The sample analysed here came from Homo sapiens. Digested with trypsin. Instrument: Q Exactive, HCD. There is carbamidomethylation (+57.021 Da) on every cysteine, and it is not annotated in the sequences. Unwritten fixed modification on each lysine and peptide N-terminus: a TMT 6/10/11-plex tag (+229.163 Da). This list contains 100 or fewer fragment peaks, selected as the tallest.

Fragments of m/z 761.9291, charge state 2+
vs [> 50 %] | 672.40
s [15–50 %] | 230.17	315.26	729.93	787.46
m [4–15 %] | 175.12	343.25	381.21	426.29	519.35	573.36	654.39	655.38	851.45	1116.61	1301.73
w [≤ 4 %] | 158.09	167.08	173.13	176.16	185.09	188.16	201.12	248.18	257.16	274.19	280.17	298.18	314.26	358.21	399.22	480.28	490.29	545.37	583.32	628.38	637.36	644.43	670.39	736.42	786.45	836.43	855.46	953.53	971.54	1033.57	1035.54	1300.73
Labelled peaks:
158.09	y1-NH3
167.08	internal PS-H2O
173.13	internal SL-CO
175.12	y1
185.09	internal PS
201.12	internal SL
230.17	tag ion
257.16	y2-NH3
274.19	y2
280.17	internal PSL-H2O
298.18	internal PSL
315.26	a1
343.25	b1
358.21	y3-NH3
399.22	internal PSLT
426.29	b2-CH4SO
490.29	b2
573.36	b3-CH4SO
637.36	b3
654.39	y6-H2O
655.38	y6-NH3
672.40	y6
729.93	p-CH4SO^2
736.42	b4
787.46	b5-CH4SO
851.45	b5
971.54	b7-CH4SO
1033.57	y9
1035.54	b7
1116.61	y10-CH4SO
Potential peptides:
- IM(ox)FVDPSLTVR | high, 99%
Mods: oxidation on M2 | Molecular formula: C66[13C]4H116N15[15N]O19S | Share of listed intensity explained: 85% | Bond coverage: 8 of 10 | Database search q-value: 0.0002 | Measured neutral mass: 1521.844 Da